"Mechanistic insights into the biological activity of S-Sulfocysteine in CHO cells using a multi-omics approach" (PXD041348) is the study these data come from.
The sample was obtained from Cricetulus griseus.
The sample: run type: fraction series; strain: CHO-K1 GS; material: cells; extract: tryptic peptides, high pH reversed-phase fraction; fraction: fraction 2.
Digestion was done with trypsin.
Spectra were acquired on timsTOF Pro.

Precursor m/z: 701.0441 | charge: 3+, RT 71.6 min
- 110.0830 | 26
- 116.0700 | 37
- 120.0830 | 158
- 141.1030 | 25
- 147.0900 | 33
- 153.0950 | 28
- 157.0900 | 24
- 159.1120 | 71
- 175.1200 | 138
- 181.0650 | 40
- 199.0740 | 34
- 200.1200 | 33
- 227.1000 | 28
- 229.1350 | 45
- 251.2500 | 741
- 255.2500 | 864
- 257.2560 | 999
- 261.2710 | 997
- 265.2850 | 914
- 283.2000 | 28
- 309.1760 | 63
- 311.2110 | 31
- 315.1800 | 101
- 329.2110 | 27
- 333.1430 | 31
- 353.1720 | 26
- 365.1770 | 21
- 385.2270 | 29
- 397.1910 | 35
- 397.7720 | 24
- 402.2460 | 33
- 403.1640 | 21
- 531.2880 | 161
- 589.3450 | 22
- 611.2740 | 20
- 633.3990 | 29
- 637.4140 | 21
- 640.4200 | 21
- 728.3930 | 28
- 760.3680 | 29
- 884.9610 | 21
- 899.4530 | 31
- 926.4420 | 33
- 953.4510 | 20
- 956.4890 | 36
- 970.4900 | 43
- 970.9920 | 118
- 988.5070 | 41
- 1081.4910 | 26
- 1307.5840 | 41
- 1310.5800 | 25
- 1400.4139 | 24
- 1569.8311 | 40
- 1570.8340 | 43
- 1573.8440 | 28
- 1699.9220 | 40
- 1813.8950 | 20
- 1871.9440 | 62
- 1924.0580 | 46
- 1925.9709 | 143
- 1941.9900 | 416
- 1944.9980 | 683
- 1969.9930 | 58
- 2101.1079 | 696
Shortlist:
* (+304.21)-GK(+304.21)PESSFNDENLR [highly likely, 90%]
Theoretical neutral mass: 2100.1097 Da | Precursor mass error: +0.4 ppm | Share of listed intensity explained: 15% | Precursor neutral mass: 2100.110 Da | Order not shown by the fragments: G1-K2, P3-E4, S5-D9, N11-L12
Fragment assignments: [(2101.1079, "parent"), (531.2880, "y4"), (120.0830, "immonium F"), (175.1200, "y1"), (1570.8340, "b9"), (1307.5840, "y11"), (402.2460, "y3"), (1081.4910, "y9"), (397.7720, "b2^2+")]